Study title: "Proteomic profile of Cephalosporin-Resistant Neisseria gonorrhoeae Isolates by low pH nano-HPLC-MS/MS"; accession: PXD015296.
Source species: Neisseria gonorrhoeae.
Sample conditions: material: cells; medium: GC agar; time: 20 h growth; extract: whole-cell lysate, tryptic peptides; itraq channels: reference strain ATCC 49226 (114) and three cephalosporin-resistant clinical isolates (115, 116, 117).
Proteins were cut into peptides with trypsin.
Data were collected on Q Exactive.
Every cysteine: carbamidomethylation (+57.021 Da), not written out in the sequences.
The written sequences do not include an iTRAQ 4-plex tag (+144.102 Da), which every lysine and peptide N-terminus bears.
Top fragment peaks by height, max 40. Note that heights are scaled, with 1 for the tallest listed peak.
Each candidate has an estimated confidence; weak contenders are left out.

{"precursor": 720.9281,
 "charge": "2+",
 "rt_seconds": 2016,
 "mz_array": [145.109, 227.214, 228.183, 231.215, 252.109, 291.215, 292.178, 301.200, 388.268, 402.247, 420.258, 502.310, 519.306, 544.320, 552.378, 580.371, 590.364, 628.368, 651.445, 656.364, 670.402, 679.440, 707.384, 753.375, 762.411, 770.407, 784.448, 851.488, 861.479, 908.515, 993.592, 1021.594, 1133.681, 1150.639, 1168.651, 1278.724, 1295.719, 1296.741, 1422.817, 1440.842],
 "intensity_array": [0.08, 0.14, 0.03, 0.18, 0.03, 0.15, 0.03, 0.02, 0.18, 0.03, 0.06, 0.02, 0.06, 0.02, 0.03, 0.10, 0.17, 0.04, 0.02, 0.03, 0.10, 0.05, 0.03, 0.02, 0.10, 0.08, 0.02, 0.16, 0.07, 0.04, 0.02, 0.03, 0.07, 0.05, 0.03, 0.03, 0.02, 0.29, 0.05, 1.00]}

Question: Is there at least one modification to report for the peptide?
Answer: None to report.

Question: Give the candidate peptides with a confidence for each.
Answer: YKVGDGIEK (99%)

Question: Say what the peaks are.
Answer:
291.22: y1 +K
420.26: y2 +E
590.36: y4 +GI
762.41: y6 +GD
861.48: y7 +V
1133.68: y8 +K
580.37: b2 +YK
679.44: b3 +V
851.49: b5 +GD
908.52: b6 +G
1021.59: b7 +I
1150.64: b8 +E
402.25: y2-18
552.38: a2
651.45: a3
1440.84: precursor
544.32: KVGD internal
145.11: intact tag
Likely also present: FLNHNPANPK/2 at m/z 720.40, with y2 388.27, y3 502.31, b3 519.31, b4 656.36, y5 670.40, b5 770.41, y6 784.45